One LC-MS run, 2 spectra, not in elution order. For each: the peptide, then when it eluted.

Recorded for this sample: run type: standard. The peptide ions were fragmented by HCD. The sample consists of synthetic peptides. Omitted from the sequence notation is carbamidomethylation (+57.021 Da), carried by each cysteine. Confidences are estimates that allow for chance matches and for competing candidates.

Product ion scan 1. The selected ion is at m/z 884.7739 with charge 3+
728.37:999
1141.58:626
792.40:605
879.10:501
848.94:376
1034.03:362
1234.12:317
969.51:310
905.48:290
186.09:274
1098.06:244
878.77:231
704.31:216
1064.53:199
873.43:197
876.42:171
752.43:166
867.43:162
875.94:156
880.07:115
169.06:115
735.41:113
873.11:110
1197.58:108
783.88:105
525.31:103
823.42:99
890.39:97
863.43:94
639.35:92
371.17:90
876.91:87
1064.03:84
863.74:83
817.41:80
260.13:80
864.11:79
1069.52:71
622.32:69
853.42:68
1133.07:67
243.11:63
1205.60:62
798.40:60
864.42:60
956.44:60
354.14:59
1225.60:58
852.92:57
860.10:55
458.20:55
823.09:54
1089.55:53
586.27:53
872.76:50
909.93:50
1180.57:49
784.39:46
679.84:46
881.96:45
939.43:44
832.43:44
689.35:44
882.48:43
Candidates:
1. GQGQSQEQILQPRAAAVWPNGTCR (confident)
Peak assignments:
169.06	b2-NH3
186.09	b2
243.11	b3
354.14	b4-NH3
371.17	b4
458.20	b5
586.27	b6
679.84	y12^2+
704.31	y6
728.37	y13^2+
783.88	y14-NH3^2+
792.40	y14^2+
823.09	y22^3+
823.42	b16-H2O^2+
832.43	b16^2+
848.94	y15^2+
878.77	p-H2O^3+
879.10	p-NH3^3+
881.96	b17^2+
890.39	y7
905.48	y16^2+
939.43	b9-NH3
956.44	b9
969.51	y17^2+
1034.03	y18^2+
1069.52	b10
1089.55	y19-NH3^2+
1098.06	y19^2+
1133.07	y20-NH3^2+
1141.58	y20^2+
1180.57	b11-NH3
1197.58	b11
1205.60	y21^2+
1225.60	y22-NH3^2+
1234.12	y22^2+
RT: 37.2 min

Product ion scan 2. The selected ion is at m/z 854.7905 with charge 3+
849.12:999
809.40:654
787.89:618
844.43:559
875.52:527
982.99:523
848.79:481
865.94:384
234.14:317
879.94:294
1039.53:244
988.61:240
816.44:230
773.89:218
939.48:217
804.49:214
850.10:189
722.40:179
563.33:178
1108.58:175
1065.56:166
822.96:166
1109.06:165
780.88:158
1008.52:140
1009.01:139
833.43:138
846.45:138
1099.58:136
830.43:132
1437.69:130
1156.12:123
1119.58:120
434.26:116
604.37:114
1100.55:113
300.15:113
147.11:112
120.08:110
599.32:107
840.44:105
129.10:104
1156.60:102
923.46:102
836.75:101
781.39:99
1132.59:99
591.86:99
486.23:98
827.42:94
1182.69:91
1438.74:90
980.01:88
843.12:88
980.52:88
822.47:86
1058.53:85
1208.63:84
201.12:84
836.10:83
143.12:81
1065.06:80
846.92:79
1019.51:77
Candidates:
1. DLYREVTLENFGHLASLGLSISK (confident)
Peak assignments:
120.08	immonium F
129.10	y1-H2O
147.11	y1
201.12	a2
234.14	y2
434.26	y4
563.33	y11^2+
591.86	y12^2+
604.37	y6
722.40	y14^2+
787.89	b13^2+
804.49	y8
844.43	b14^2+
848.79	p-H2O^3+
849.12	p-NH3^3+
875.52	y9
879.94	b15^2+
923.46	b16^2+
980.01	b17^2+
988.61	y10
1008.52	b18^2+
1065.06	b19^2+
1065.56	b19^2+ iso1
1099.58	b20-H2O^2+
1108.58	b20^2+
1119.58	b9
1156.12	b21-H2O^2+
1156.60	b21-NH3^2+
1182.69	y12
1208.63	b22^2+
1437.69	b12
RT: 57.5 min